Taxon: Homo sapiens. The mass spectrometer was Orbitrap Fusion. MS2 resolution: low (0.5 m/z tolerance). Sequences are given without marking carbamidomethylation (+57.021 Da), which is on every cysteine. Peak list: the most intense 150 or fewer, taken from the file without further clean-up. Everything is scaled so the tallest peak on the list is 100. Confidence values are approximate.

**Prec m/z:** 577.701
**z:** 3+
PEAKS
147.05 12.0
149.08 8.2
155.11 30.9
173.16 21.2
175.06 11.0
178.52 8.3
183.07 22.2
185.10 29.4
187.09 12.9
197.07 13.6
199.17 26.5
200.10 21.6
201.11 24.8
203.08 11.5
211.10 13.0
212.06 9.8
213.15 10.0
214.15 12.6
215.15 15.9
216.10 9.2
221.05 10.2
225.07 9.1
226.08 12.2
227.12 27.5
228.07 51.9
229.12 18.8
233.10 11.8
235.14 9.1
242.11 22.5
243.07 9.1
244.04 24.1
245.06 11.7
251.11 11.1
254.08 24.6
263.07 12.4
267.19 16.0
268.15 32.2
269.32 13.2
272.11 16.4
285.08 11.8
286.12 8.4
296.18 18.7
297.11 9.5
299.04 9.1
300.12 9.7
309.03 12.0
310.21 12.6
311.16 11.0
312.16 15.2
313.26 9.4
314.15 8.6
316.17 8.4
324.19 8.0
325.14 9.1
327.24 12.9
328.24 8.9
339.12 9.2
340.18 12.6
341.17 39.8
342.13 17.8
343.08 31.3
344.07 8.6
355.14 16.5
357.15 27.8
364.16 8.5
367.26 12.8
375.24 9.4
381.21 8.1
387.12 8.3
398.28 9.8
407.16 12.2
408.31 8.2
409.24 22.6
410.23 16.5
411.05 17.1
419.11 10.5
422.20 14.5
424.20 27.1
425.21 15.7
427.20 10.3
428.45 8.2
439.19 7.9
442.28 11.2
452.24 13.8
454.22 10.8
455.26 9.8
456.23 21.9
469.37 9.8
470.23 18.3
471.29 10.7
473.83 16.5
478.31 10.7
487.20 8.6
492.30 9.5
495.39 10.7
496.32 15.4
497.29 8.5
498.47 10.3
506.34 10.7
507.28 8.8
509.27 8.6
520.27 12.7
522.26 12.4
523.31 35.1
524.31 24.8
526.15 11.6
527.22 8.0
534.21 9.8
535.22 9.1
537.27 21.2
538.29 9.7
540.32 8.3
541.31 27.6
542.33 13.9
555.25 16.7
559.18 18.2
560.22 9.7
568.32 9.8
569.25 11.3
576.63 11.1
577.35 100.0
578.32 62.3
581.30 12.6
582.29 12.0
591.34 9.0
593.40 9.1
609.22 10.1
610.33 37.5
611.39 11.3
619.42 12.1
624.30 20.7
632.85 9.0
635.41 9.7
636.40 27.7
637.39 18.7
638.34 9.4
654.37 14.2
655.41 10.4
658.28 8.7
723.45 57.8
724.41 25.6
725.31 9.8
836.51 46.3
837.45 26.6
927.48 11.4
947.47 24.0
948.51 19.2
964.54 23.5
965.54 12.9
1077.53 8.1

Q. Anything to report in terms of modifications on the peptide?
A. Yes, the peptide bears a heavy SILAC label on K15.

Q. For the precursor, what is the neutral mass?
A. 1730.081 Da, from (m/z − 1.00728) × 3.

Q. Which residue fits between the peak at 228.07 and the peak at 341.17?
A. Gap of 113.10 observed, consistent with residue mass 113.08 for leucine or isoleucine (L/I).

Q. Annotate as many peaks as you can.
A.
| m/z | ion |
|---|---|
| 155.11 | y(1)+ +K(+8) |
| 268.15 | y(2)+ +L |
| 367.26 | y(3)+ +V |
| 496.32 | y(4)+ +E |
| 610.33 | y(5)+ +N |
| 723.45 | y(6)+ +L |
| 836.51 | y(7)+ +L |
| 964.54 | y(8)+ +Q |
| 228.07 | b(2)+ +LN |
| 341.17 | b(3)+ +L |
| 454.22 | b(4)+ +L |
| 555.25 | b(5)+ +T |
| 654.37 | b(6)+ +V |
| 251.11 | y(2)-NH3+ |
| 478.31 | y(4)-H2O+ |
| 211.10 | b(2)-NH3+ |
| 324.19 | b(3)-NH3+ |
| 537.27 | b(5)-H2O+ |
| 636.40 | b(6)-H2O+ |
| 611.39 | y(5)+ isotope |
| 724.41 | y(6)+ isotope |
| 837.45 | y(7)+ isotope |
| 965.54 | y(8)+ isotope |

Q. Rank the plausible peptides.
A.
- LNLLTVIQLLNEVLK(+8) (prob. 0.99)

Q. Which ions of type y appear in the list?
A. y1, y2, y3, y4, y5, y6, y7 and y8.

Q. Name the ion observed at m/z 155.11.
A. Peak at m/z 155.11, assigned y(1)+: the last residue (K), charge 1+.

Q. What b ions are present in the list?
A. b2, b3, b4, b5 and b6.

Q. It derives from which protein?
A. HAUS augmin-like complex subunit 6 (HAUS6, Q7Z4H7), residues 302 to 316.